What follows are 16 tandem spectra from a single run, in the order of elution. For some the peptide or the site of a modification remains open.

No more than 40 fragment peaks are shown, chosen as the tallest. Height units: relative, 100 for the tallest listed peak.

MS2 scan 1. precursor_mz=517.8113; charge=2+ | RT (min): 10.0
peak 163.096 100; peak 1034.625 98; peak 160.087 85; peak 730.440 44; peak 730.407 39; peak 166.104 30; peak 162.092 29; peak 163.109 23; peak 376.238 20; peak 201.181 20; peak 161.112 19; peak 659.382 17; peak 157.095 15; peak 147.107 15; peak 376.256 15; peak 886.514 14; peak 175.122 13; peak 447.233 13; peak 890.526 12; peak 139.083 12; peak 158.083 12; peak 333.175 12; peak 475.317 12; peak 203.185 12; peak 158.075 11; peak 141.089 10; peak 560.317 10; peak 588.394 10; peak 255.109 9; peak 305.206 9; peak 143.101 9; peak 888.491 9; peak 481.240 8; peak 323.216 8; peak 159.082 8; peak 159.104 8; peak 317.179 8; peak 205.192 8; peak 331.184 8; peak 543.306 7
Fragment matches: 175.122 = y(1), 376.256 = b(1), 447.233 = y(4), 475.317 = b(2), 560.317 = y(5), 588.394 = b(3), 659.382 = y(6), 1034.625 = prec
Candidate: (itraq8)-AVITGNR - likely, 65%
Precursor neutral mass: 1033.608 Da

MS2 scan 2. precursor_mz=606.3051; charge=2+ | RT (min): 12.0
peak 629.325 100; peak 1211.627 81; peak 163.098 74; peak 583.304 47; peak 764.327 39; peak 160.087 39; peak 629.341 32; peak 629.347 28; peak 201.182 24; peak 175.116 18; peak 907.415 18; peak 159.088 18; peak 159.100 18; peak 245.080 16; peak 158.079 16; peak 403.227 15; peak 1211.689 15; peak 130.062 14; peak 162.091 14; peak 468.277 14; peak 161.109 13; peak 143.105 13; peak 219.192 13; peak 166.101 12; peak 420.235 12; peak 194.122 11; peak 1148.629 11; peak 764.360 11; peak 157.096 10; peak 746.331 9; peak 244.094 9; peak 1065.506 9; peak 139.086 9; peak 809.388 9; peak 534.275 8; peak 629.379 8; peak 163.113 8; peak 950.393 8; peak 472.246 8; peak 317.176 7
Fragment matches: 175.116 = y(1), 403.227 = y(3), 468.277 = b(1), 583.304 = b(2), 629.325 = y(5), 809.388 = b(4)
Candidate: (itraq8)-YDPEVER - unlikely, 30%
Precursor neutral mass: 1210.596 Da

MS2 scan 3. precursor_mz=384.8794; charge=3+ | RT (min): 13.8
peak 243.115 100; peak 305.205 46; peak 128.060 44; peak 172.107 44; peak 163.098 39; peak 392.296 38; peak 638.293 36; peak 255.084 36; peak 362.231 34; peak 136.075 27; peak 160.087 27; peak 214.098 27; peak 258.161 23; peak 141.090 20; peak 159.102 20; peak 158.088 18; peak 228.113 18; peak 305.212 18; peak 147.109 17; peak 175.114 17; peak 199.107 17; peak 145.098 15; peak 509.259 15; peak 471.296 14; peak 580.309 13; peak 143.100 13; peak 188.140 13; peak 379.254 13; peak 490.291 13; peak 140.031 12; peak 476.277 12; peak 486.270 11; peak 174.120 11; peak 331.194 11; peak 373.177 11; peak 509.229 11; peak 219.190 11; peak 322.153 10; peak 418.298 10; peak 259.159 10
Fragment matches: 136.075 = Y immonium, 305.212 = intact tag, 362.231 = b(1), 476.277 = b(2), 580.309 = y(4)
Candidate: (itraq8)-GNPYELR - possible, 40%
Precursor neutral mass: 1151.616 Da

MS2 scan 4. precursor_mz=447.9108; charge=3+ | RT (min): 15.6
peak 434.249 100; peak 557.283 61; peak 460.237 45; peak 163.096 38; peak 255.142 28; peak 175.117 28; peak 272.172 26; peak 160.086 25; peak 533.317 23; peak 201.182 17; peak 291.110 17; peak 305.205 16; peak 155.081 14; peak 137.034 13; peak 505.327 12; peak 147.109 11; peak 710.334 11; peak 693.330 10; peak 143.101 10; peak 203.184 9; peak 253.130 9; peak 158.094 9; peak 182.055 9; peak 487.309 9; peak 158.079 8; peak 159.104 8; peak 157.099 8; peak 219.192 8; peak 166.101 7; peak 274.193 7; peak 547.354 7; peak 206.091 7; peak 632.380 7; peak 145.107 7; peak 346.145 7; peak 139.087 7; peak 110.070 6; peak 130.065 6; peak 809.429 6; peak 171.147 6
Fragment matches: 110.070 = H immonium, 155.081 = PG internal, 158.094 = y(1)-NH3, 175.117 = y(1), 255.142 = y(2)-NH3, 272.172 = y(2), 434.249 = b(1), 460.237 = y(4), 505.327 = a(2), 533.317 = b(2), 557.283 = y(5), 632.380 = b(3), 710.334 = y(6)
Candidate: (itraq8)-EVVH(ox)PGMPR - possible, 55%
Precursor neutral mass: 1340.711 Da

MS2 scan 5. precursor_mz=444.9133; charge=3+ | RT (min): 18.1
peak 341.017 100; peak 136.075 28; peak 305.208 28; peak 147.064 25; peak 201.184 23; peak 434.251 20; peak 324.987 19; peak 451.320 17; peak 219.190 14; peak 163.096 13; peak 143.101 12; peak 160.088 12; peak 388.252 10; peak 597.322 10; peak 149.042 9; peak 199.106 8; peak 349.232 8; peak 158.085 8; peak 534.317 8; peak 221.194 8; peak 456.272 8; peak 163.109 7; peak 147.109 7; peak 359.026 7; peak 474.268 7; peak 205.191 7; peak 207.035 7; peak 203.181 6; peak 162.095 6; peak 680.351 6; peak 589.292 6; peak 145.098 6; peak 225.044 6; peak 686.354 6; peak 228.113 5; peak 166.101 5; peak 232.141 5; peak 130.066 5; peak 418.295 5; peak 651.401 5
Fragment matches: none made
Candidate: unknown
Precursor neutral mass: 1331.718 Da

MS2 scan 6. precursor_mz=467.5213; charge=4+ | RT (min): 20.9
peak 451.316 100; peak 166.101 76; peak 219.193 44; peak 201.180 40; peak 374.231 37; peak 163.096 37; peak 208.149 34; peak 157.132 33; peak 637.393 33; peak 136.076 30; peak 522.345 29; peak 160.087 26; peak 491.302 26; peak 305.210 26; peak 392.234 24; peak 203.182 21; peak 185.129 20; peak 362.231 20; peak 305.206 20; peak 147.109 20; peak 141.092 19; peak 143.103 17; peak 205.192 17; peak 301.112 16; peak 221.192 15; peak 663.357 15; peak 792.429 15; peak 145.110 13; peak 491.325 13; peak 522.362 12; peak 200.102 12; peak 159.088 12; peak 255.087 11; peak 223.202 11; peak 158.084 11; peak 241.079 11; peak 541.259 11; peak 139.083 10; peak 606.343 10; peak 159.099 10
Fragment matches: none made
Candidate: not identified
Precursor neutral mass: 1866.056 Da

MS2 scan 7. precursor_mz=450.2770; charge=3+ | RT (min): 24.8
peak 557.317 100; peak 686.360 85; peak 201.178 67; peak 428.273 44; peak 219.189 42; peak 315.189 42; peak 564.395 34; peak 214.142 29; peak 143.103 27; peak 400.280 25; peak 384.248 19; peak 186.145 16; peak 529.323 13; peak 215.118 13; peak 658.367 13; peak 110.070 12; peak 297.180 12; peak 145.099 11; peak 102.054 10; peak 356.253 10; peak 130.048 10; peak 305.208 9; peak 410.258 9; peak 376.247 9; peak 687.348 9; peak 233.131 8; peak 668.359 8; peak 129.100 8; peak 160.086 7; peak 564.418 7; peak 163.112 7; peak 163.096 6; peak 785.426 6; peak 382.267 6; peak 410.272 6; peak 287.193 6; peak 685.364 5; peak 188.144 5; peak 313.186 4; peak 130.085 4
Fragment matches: none made
Candidate: not identified
Precursor neutral mass: 1347.809 Da

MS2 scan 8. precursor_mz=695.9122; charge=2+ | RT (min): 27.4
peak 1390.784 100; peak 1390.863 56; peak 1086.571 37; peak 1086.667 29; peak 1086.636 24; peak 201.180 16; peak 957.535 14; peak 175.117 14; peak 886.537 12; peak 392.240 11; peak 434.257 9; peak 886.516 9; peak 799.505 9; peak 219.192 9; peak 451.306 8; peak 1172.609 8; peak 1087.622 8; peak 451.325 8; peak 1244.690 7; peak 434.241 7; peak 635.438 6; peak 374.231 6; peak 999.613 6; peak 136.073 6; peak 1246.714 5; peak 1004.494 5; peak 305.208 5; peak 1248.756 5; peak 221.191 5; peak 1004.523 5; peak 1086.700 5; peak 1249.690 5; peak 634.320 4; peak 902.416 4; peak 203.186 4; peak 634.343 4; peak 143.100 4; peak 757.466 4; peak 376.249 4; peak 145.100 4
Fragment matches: 175.117 = y(1), 434.257 = b(1), 634.343 = b(3), 886.537 = y(7)
Candidate: (itraq8)-EAEISRLLR - possible, 40%
Precursor neutral mass: 1389.810 Da

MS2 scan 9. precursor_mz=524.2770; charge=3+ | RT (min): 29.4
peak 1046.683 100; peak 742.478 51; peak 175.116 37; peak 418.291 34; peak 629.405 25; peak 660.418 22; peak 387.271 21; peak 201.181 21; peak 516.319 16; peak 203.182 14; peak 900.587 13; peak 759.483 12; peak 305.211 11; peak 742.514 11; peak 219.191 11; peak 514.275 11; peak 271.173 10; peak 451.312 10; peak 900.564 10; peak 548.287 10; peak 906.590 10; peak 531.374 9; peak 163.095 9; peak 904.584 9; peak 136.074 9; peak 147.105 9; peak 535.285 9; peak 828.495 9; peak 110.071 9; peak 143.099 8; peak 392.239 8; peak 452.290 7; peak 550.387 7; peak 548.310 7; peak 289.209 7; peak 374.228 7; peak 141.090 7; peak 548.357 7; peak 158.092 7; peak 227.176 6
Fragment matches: 158.092 = y(1)-NH3, 175.116 = y(1), 305.211 = intact tag, 392.239 = b(1), 514.275 = y(4)
Candidate: (itraq8)-SIFEFEPQNR - unlikely, 25%
Precursor neutral mass: 1569.809 Da

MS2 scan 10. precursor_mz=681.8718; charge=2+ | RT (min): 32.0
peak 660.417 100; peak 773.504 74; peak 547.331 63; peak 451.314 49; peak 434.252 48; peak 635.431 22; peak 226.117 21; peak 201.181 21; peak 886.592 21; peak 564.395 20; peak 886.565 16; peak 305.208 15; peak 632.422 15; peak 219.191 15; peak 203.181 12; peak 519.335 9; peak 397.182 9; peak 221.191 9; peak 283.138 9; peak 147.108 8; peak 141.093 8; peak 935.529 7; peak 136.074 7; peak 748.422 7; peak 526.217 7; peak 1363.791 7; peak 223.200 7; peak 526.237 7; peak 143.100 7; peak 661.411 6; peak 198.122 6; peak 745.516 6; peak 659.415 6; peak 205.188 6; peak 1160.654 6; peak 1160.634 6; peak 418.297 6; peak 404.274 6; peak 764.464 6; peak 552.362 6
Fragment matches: none made
Candidate: unidentified
Precursor neutral mass: 1361.729 Da

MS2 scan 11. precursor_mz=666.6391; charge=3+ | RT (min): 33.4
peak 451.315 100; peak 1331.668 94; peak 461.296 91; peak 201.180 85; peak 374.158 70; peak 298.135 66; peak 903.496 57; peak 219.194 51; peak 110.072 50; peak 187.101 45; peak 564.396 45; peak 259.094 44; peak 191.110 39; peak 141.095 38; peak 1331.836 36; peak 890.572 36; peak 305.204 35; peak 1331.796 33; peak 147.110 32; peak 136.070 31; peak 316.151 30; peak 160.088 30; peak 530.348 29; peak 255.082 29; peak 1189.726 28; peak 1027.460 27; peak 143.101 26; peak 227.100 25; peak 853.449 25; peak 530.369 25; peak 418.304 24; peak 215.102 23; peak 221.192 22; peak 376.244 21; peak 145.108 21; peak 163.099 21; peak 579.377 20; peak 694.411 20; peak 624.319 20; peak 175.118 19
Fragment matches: none made
Candidate: no peptide assigned
Precursor neutral mass: 1996.895 Da

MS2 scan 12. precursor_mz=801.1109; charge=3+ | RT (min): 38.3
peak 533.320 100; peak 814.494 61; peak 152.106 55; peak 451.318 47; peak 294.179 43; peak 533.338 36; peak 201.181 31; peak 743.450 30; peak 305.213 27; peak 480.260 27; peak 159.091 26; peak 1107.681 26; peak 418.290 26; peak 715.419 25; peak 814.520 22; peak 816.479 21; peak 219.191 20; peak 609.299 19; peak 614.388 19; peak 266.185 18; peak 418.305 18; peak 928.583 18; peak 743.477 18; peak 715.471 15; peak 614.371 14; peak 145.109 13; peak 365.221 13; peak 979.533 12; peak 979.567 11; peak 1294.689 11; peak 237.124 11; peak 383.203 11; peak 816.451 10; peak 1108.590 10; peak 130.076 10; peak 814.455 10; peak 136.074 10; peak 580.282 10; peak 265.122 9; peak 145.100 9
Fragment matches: none made
Candidate: unidentified
Precursor neutral mass: 2400.311 Da

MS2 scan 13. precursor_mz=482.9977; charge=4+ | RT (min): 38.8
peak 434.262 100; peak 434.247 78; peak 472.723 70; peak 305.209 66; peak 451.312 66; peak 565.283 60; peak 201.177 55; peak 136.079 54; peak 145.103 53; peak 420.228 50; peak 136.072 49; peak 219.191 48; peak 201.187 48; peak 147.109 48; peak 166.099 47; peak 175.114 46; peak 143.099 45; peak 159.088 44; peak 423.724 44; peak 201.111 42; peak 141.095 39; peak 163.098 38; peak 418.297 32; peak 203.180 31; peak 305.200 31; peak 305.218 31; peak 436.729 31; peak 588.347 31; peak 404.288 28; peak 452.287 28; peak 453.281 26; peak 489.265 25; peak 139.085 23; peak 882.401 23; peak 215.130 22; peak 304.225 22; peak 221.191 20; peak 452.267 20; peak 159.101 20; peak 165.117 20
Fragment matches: none made
Candidate: unknown
Precursor neutral mass: 1927.962 Da

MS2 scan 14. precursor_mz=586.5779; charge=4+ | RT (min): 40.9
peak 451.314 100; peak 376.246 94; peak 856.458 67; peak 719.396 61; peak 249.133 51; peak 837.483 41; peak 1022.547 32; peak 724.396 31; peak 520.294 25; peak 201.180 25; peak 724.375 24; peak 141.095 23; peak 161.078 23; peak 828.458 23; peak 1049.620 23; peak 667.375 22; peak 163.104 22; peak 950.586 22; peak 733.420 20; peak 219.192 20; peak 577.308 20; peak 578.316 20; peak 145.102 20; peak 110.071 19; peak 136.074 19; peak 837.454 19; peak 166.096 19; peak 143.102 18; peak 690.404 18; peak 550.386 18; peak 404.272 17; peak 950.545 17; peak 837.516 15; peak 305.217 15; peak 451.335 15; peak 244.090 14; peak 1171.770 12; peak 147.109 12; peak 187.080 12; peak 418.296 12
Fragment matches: none made
Candidate: unidentified
Precursor neutral mass: 2342.282 Da

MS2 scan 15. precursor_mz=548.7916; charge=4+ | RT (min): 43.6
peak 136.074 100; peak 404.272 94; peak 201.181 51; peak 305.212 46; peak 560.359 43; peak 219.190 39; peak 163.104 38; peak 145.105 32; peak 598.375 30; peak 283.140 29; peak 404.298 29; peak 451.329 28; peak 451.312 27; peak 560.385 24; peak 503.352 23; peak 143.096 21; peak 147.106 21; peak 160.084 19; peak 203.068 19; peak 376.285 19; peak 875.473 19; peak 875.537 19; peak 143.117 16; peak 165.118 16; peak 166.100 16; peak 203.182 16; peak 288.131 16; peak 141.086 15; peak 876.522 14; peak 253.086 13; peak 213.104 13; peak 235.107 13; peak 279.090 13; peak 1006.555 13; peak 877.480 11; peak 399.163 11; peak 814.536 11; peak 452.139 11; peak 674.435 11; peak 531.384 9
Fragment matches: 136.074 = Y immonium, 305.212 = intact tag, 376.285 = a(1), 451.312 = y(1), 503.352 = b(2), 598.375 = y(2), 1006.555 = b(7)
Candidate: (itraq8)-VVGISDMYFYDFK(itraq8) - unlikely, 35%
Precursor neutral mass: 2191.137 Da

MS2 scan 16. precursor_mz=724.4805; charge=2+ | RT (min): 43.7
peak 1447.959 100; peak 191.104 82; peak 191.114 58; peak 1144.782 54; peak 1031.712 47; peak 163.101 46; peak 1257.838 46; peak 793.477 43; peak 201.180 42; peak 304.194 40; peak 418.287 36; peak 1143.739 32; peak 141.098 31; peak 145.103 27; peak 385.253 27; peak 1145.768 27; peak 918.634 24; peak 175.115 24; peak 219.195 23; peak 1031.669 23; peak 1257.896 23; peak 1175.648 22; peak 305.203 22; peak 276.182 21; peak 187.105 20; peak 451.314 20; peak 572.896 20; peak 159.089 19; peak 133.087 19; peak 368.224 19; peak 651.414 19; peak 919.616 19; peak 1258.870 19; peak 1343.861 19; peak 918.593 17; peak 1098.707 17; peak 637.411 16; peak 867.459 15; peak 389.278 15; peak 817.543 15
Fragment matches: none made
Candidate: unassigned
Precursor neutral mass: 1446.946 Da

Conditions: This one is from Thermococcus eurythermalis. The sample: strain: A501; material: cells; medium: Thermococcales rich medium; genome: CP008887-CP008888. Digest: trypsin. What were the spectra measured on? TripleTOF 5600.